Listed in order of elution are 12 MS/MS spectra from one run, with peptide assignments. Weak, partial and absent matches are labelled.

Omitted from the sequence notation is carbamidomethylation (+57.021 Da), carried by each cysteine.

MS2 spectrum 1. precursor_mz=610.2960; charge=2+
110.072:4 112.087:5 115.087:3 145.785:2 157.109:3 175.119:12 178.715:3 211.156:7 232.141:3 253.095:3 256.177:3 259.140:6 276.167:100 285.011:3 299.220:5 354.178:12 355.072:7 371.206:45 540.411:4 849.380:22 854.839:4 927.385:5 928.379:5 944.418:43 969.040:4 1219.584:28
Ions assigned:
ion	m/z
y2	276.167
b3	371.206
b8	944.418
precursor	1219.584
y7	849.380
y1	175.119
b3-NH3	354.178
y2-NH3	259.140
b8-NH3	927.385
imm R-NH3	112.087
imm H	110.072
b2	256.177
y1-H2O	157.109
int. DH	253.095
Top hit: RVDHYTGDTR
Conf.: probable, 90%
Monoisotopic mass: 1218.5741 Da; Matched intensity: 85%; Backbone bonds with an ion: 4 of 9

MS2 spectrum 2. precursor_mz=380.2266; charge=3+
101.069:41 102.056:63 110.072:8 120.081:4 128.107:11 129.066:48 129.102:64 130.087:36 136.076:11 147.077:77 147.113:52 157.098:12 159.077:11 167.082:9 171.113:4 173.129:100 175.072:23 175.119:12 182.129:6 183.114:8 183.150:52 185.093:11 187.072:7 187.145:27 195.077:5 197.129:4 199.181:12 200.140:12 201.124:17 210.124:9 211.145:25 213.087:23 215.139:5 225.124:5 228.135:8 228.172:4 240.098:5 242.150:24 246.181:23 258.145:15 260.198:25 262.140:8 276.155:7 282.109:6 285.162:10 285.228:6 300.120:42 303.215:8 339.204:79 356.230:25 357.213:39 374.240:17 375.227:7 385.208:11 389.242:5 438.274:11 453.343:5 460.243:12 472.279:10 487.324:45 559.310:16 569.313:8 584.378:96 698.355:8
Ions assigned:
ion	m/z
imm E	102.056
a2	187.145
y1	175.119
y4++	285.162
y2	303.215
imm H	110.072
y5	698.355
y4	569.313
y4-H2O++	276.155
b2	215.139
b2-H2O	197.129
Top hit: TLLLEHEKR
Conf.: likely, 65%

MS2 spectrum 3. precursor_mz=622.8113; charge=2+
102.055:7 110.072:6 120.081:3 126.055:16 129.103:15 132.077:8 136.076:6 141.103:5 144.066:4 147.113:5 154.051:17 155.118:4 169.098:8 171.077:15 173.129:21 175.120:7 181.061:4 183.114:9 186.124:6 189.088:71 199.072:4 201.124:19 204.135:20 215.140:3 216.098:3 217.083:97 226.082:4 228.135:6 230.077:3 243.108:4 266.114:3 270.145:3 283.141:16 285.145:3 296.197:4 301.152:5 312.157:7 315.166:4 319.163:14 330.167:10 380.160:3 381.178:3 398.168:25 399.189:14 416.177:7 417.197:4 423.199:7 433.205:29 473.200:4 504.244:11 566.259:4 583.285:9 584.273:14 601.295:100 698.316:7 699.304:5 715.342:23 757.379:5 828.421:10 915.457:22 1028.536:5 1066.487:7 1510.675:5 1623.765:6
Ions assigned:
ion	m/z
y6	601.295
b2	217.083
a2	189.088
y4	433.205
int. PAND	398.168
y7	715.342
y9	915.457
int. LS-CO	173.129
y2	204.135
int. LS	201.124
int. NPA	283.141
y1-H2O	129.103
b4-H2O	399.189
y3	319.163
y6-NH3	584.273
y5	504.244
y8	828.421
b3	330.167
int. LS-H2O	183.114
y6-H2O	583.285
int. PA	169.098
imm E	102.055
b3-H2O	312.157
y4-NH3	416.177
y7-NH3	698.316
y2-H2O	186.124
int. LN	228.135
y10	1028.536
y6++	301.152
int. PA-CO	141.103
y1	147.113
int. SLN	315.166
b4	417.197
b2-H2O	199.072
int. ND	230.077
Top hit: SELSLNPANDGK
Conf.: confident, 99%
Monoisotopic mass: 1243.6044 Da; Matched intensity: 79%; Backbone bonds with an ion: 10 of 11

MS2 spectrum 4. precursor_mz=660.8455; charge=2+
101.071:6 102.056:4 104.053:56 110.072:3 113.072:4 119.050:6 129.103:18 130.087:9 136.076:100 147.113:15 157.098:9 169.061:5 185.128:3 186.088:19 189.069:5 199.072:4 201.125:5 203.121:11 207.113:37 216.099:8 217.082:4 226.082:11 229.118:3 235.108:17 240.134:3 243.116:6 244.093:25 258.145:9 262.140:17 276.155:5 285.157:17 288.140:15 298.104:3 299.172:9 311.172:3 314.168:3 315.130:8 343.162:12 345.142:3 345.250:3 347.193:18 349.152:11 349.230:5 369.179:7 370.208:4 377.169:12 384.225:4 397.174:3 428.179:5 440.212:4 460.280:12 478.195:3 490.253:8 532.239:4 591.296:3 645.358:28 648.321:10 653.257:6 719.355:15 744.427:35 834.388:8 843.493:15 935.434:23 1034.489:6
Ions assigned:
ion	m/z
imm Y	136.076
a2	207.113
y7	744.427
y6	645.358
int. NE	244.093
int. AN	186.088
y3	347.193
y1-H2O	129.103
int. VGQ	285.157
b2	235.108
y1	147.113
y8	843.493
y4	460.280
int. NEV	343.162
int. NE-H2O	226.082
b3	349.152
y1-NH3	130.087
y2-H2O	258.145
int. GQI	299.172
int. NE-CO	216.099
int. ANE	315.130
imm Q	101.071
int. EV-CO	201.125
y2	276.155
int. GQIA	370.208
imm E	102.056
int. VVGQ	384.225
b4	478.195
int. EV	229.118
int. IA	185.128
Top hit: YANEVVGQIAEK
Conf.: confident, 99%
Monoisotopic mass: 1319.6721 Da; Matched intensity: 62%; Backbone bonds with an ion: 9 of 11
Apparently also in the isolation window: VGMVTDAGTIDDK, 2+, precursor 661.32. Ions: b2 157.098, y2 262.140, b3 288.140, y3 377.169, y4 490.253, y5 591.296, y6 648.321, y7 719.355, y8 834.388, y9 935.434

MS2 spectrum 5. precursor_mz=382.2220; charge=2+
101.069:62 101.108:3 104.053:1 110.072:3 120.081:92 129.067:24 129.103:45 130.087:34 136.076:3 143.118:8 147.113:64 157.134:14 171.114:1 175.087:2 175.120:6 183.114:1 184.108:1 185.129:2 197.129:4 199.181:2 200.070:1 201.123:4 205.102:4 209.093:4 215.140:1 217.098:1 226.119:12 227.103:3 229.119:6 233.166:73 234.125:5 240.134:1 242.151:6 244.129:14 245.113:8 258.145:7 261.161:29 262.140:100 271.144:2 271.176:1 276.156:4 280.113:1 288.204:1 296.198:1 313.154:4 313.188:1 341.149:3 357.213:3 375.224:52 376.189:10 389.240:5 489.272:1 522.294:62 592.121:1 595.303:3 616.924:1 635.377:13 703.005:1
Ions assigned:
ion	m/z
y2	262.140
imm F	120.081
int. LF-CO	233.166
y1	147.113
y4	522.294
y3	375.224
y1-H2O	129.103
y1-NH3	130.087
int. LF	261.161
b2	129.067
int. AL-CO	157.134
y2-H2O	244.129
y5	635.377
int. FLD	376.189
y2-NH3	245.113
b3	242.151
int. LD	229.119
int. LD-CO	201.123
imm K	101.108
y3-H2O	357.213
int. AL	185.129
int. LFLD	489.272
Top hit: GALFLDK
Conf.: confident, 99%
Monoisotopic mass: 762.4276 Da; Matched intensity: 80%; Backbone bonds with an ion: 5 of 6

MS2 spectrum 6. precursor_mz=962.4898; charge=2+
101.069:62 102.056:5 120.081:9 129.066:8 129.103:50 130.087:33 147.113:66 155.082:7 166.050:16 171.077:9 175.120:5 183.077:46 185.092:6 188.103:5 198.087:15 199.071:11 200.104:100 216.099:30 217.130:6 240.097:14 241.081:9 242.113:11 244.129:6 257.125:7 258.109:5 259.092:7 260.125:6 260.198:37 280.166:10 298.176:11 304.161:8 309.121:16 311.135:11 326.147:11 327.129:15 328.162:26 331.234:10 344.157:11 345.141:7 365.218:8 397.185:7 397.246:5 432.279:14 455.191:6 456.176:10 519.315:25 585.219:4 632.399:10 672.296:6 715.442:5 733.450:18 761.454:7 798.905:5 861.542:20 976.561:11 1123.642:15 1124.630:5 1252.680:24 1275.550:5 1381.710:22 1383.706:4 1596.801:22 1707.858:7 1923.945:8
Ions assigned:
ion	m/z
b2	200.104
y1	147.113
y1-H2O	129.103
b2-NH3	183.077
y2	260.198
y1-NH3	130.087
int. QS	216.099
b3	328.162
y5	519.315
y11	1252.680
y14	1596.801
y8	861.542
y7	733.450
y10	1123.642
int. QS-H2O	198.087
int. SQE-H2O	327.129
y4	432.279
int. QE-H2O	240.097
int. QQS-H2O	326.147
b3-NH3	311.135
int. STA-H2O	242.113
y9	976.561
int. QQS	344.157
y3	331.234
y6	632.399
imm F	120.081
int. EE-H2O	241.081
int. EE	259.092
int. SQE	345.141
y15-NH3	1707.858
b4-H2O	397.185
int. QQ	257.125
int. STA	260.125
int. DK	244.129
b6	672.296
int. QS-CO	188.103
imm E	102.056
y7-H2O	715.442
int. QE	258.109
b11-NH3	1275.550
y14++	798.905
Top hit: AQQSQEEFDKTLSTAIK
Conf.: confident, 99%
Monoisotopic mass: 1922.9585 Da; Matched intensity: 75%; Backbone bonds with an ion: 13 of 16

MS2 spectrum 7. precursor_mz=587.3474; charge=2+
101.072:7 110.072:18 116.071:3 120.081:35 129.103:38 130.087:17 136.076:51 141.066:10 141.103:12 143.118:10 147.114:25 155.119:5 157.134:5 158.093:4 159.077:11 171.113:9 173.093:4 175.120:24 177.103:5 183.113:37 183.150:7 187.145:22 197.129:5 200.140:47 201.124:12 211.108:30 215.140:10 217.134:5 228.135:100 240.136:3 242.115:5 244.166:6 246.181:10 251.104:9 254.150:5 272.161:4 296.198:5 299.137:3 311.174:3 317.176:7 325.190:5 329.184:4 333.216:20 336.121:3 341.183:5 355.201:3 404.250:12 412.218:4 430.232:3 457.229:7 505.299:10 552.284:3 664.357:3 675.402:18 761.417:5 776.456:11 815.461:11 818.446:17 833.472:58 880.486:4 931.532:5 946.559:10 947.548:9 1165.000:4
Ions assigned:
ion	m/z
b2	228.135
y9	833.472
a2	200.140
y1-H2O	129.103
b2-NH3	211.108
y1	147.114
int. LT-CO	187.145
y3	333.216
y7	675.402
y1-NH3	130.087
y4	404.250
y8	776.456
int. GT	159.077
y9-H2O	815.461
y2	246.181
int. LT	215.140
y10	946.559
int. GT-H2O	141.066
y5	505.299
int. IG-CO	143.118
int. IG	171.113
int. IGT-H2O	254.150
int. LT-H2O	197.129
int. TA	173.093
int. IGT	272.161
int. IGTG	329.184
Top hit: INIGTGLTASVK
Conf.: confident, 99%
Monoisotopic mass: 1172.6765 Da; Matched intensity: 59%; Backbone bonds with an ion: 9 of 11

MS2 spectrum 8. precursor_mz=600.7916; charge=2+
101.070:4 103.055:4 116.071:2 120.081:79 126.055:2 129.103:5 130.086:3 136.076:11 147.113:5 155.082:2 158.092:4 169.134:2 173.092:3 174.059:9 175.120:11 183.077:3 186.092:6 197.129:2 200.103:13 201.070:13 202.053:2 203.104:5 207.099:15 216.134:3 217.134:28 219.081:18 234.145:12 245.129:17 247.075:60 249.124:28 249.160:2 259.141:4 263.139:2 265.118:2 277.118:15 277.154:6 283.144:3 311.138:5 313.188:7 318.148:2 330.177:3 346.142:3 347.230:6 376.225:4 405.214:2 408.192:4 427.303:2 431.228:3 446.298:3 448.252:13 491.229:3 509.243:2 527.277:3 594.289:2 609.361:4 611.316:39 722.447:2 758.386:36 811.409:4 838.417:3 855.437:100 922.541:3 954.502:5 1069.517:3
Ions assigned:
ion	m/z
y7	855.437
imm F	120.081
b2	247.075
y5	611.316
y6	758.386
int. PF-CO	217.134
a2	219.081
int. PF	245.129
y4	448.252
y1	175.120
imm Y	136.076
y8	954.502
int. FY	311.138
y2-NH3	259.141
int. PFY	408.192
y1-NH3	158.092
y7-NH3	838.417
y3-NH3	330.177
int. TA	173.092
b3	346.142
y4-NH3	431.228
int. FY-CO	283.144
int. YT	265.118
int. VP	197.129
int. TA-H2O	155.082
a3	318.148
int. VP-CO	169.134
int. PFYT	509.243
y5-NH3	594.289
Top hit: MDVPFYTATR
Conf.: confident, 99%
Monoisotopic mass: 1199.5645 Da; Matched intensity: 70%; Backbone bonds with an ion: 6 of 9
Apparently also in the isolation window: FEAQIYVLSK, 2+, precursor 599.33. Ions: y1 147.113, y2 234.145, b2 277.118, y3 347.230, y4 446.298, y5 609.361, y6 722.447

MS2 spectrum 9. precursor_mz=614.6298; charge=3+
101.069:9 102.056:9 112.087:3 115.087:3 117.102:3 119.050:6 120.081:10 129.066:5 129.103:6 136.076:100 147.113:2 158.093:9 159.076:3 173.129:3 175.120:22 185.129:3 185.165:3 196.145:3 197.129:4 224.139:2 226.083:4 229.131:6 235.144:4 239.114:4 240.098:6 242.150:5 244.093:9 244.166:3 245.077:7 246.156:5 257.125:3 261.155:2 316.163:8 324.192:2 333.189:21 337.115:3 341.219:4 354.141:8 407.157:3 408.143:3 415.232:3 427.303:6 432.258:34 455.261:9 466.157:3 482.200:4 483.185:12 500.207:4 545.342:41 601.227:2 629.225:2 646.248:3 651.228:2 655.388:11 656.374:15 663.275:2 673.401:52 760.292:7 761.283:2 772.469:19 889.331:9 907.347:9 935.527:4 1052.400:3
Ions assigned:
ion	m/z
imm Y	136.076
y6	673.401
y5	545.342
y4	432.258
y1	175.120
y3	333.189
y7	772.469
y6-NH3	656.374
b4-NH3	483.185
y6-H2O	655.388
imm E	102.056
b7	907.347
y1-NH3	158.093
b7-H2O	889.331
a1	101.069
int. NE	244.093
y3-NH3	316.163
b3-NH3	354.141
b6-H2O	760.292
int. DE	245.077
b2-NH3	240.098
a2	229.131
int. QL	242.150
y2	246.156
int. NE-H2O	226.083
b2-H2O	239.114
b4-H2O	482.200
y8	935.527
int. VQL	341.219
b4	500.207
b2	257.125
int. SA	159.076
int. EYD	408.143
int. NEY	407.157
b8-H2O	1052.400
imm R-NH3	112.087
b5-NH3	646.248
y4-NH3	415.232
b5	663.275
Top hit: QQNEYDEYVQLVSAR
Conf.: confident, 99%
Monoisotopic mass: 1840.8592 Da; Matched intensity: 84%; Backbone bonds with an ion: 11 of 14

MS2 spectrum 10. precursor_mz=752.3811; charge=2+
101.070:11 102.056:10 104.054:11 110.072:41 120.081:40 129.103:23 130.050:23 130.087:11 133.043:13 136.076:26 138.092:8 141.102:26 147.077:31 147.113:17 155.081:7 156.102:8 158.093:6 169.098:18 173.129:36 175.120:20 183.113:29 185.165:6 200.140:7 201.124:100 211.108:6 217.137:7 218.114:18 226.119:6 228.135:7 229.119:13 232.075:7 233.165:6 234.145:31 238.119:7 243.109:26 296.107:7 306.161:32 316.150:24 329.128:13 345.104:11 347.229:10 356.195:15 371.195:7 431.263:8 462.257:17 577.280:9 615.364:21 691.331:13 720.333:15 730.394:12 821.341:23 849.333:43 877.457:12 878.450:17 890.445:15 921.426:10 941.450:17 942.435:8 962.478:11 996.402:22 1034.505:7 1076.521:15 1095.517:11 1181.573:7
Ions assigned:
ion	m/z
b2	201.124
a2	173.129
y2	306.161
b2-H2O	183.113
int. NAG	243.109
b3	316.150
y1	175.120
y8	890.445
int. INAG	356.195
y6	720.333
imm M	104.054
imm E	102.056
int. GIG	228.135
b12-NH3	1181.573
y1-NH3	158.093
Top hit: SLDINAGIGEIDMR
Conf.: probable, 90%
Monoisotopic mass: 1502.7399 Da; Matched intensity: 32%; Backbone bonds with an ion: 6 of 13

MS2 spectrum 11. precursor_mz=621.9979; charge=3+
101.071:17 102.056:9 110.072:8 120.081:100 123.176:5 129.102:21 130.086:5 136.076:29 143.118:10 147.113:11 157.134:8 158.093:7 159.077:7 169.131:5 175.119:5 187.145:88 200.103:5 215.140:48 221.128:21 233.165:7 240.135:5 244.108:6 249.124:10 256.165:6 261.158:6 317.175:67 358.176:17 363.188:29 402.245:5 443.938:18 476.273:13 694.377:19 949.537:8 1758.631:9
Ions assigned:
ion	m/z
imm F	120.081
a2	187.145
b2	215.140
y3	363.188
y1-H2O	129.102
y6	694.377
imm Q	101.071
y4	476.273
y1	147.113
imm E	102.056
y9	949.537
int. SA	159.077
int. FL-CO	233.165
int. AAL	256.165
int. FL	261.158
int. AQ	200.103
y1-NH3	130.086
Top hit: TIVSADEAQAALAFLSEK
Conf.: probable, 90%
Monoisotopic mass: 1862.9626 Da; Matched intensity: 63%; Backbone bonds with an ion: 6 of 17

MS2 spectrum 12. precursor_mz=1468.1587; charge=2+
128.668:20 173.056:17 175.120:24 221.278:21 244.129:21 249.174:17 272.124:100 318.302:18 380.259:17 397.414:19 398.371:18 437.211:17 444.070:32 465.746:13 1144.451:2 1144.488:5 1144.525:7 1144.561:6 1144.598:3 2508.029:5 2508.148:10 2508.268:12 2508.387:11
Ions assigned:
ion	m/z
b3	272.124
y1	175.120
a3	244.129
b2	173.056
y3	437.211
y9	1144.525
Top hit: DGVIDVGEAQTM[Oxidation]ETVTEYVEGMQFDR
Conf.: possible, 55%

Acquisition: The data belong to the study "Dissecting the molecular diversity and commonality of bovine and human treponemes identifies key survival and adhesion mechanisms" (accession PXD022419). Cell pellets lysed in SDS/DTT with heating and sonication, FASP digestion with trypsin, desalted; nanoLC on a 50 cm C18 column with a 90 min gradient; Q Exactive data-dependent top-10 HCD. Peptides were produced with trypsin as the protease. Source instrument: Q Exactive.